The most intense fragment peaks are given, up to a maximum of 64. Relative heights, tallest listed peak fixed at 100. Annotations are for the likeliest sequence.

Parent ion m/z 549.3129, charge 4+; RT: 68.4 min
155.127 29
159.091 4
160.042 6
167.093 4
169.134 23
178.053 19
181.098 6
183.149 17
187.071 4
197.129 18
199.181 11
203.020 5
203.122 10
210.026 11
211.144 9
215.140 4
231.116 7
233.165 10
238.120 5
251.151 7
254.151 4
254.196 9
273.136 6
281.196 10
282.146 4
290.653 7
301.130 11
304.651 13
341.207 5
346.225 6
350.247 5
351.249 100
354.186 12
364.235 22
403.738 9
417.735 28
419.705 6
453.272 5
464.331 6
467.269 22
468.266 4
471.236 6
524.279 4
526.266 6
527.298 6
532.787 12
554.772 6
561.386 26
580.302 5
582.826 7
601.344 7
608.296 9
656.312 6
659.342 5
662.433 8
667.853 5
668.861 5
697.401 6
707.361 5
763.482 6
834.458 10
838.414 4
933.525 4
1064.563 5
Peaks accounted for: y3 = 351.249 | y1 = 155.127 | b7^2 = 417.735 | y5 = 561.386 | internal PV-CO = 169.134 | b8^2 = 467.269 | b3 = 364.235 | internal PV = 197.129 | internal PI-CO = 183.149 | b9^2 = 532.787 | a2 = 199.181 | internal HY = 301.130 | b7 = 834.458 | y5^2 = 281.196 | internal VM-CO = 203.122 | y2 = 254.196 | internal PI = 211.144 | y6 = 662.433 | internal LH = 251.151 | internal VM = 231.116 | internal HYLG = 471.236 | b3-H2O = 346.225 | b6 = 697.401 | y7 = 763.482 | b4 = 527.298 | y4 = 464.331 | internal HY-CO = 273.136 | b9 = 1064.563 | b12^2 = 667.853 | b12-NH3^2 = 659.342 | b8 = 933.525
Leading candidate: LLHYLGHVMVNGPTTPIPVK[Label:13C(6)15N(2)]
Certainty: confident
Also possible: n/a
Mods: a heavy SILAC label on K20 | Monoisotopic mass: 2193.2224 Da | Intensity explained: 68% | Bonds covered: 14 of 19 | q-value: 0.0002 | Species: Homo sapiens | Measured neutral mass: 2193.222 Da | Residues whose order the peaks leave open: L1-H3, L5-G6, V10-G12

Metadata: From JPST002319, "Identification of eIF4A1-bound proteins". The sample under study is from Homo sapiens. Experimental condition: strain: HEK293; material: cells; extract: streptavidin pulldown; silac mix: light naive cells vs heavy SBP-tagged eIF4A1-expressing cells. Digestion was done with trypsin. The experiment used Q Exactive as its mass spectrometer.